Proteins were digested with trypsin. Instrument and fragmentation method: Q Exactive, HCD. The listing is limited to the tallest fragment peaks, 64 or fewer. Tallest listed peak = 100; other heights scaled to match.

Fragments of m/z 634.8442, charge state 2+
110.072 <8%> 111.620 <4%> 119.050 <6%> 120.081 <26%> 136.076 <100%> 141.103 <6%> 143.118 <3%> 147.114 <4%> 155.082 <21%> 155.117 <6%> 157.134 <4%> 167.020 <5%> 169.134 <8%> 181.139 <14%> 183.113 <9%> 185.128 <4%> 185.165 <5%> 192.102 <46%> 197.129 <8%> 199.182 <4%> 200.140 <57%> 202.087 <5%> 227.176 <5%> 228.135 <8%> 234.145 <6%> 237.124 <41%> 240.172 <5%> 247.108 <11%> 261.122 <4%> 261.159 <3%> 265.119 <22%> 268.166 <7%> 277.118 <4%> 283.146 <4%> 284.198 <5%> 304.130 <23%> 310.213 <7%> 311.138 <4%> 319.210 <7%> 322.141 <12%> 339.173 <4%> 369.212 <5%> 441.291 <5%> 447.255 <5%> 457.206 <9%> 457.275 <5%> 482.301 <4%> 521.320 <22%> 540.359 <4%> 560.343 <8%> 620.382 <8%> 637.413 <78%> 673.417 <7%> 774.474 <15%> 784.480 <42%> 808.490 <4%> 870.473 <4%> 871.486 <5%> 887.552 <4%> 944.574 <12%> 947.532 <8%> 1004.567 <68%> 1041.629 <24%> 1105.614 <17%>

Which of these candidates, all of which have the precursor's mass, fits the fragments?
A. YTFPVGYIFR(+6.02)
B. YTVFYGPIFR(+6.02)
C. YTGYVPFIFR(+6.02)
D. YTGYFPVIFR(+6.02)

D: YTGYFPVIFR(+6.02).

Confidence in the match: almost certain
Ion assignments: 120.081 [F immonium], 136.076 [Y immonium], 169.134 [internal-PV-CO], 181.139 [y1+], 197.129 [internal-PV], 237.124 [a2+], 247.108 [b2-H2O+], 261.159 [internal-IF], 265.119 [b2+], 283.146 [internal-YF-CO], 304.130 [b3-H2O+], 310.213 [internal-PVI], 311.138 [internal-YF], 319.210 [y5++], 322.141 [b3+], 441.291 [y3+], 540.359 [y4+], 620.382 [y5-NH3+], 637.413 [y5+], 784.480 [y6+], 1004.567 [y8+], 1105.614 [y9+]